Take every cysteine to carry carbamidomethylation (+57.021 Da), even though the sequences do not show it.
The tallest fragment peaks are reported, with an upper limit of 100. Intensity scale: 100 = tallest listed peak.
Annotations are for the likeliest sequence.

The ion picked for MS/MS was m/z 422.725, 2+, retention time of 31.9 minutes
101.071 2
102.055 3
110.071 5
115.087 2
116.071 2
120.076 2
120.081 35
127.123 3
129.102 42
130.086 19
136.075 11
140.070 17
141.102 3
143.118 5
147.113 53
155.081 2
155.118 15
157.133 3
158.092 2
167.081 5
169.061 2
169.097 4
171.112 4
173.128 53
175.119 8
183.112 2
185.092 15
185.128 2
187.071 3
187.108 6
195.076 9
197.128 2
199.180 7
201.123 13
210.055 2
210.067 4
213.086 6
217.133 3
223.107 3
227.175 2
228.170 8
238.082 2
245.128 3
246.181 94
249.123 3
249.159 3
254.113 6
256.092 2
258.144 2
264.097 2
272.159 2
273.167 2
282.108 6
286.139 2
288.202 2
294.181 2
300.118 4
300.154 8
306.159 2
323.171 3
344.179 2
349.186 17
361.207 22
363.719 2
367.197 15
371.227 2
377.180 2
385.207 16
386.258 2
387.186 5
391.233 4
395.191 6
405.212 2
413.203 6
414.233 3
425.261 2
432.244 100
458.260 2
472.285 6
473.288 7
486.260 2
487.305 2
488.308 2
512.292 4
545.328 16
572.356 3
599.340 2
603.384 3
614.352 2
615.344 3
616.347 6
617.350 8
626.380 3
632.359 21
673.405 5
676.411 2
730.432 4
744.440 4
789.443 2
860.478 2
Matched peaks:
147.113 → y1
246.181 → y2
361.207 → y3
432.244 → y4
545.328 → y5
273.167 → y5^2+
632.359 → y6
213.086 → b2
300.118 → b3
413.203 → b4
129.102 → y1-H2O
130.086 → y1-NH3
228.170 → y2-H2O
344.179 → y3-NH3
414.233 → y4-H2O
614.352 → y6-H2O
195.076 → b2-H2O
282.108 → b3-H2O
395.191 → b4-H2O
185.092 → a2
385.207 → a4
157.133 → int(IA-CO)
173.128 → int(SI-CO)
183.112 → int(SI-H2O)
185.128 → int(IA)
187.071 → int(AD)
201.123 → int(SI)
272.159 → int(SIA)
286.139 → int(ADV)
300.154 → int(IAD)
387.186 → int(SIAD)
101.071 → immonium Q
Potential peptides:
1) [-17.0265]-QTSIADVK | very high, 99%
Mods: cyclisation to pyroglutamate on the N-terminus | Elemental formula: C36H61N9O14 | Cleavages seen: 6 of 7 | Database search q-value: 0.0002 | Neutral mass: 843.435 Da | Order taken from the database: Q1-T2

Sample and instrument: The sample was sourced from Actinia fragacea. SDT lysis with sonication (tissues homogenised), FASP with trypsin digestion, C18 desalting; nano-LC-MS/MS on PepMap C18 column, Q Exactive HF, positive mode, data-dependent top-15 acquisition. Recorded for this sample: extract: SDT buffer protein extract, trypsin digest. Enzyme: trypsin. Acquisition was done on Q Exactive HF.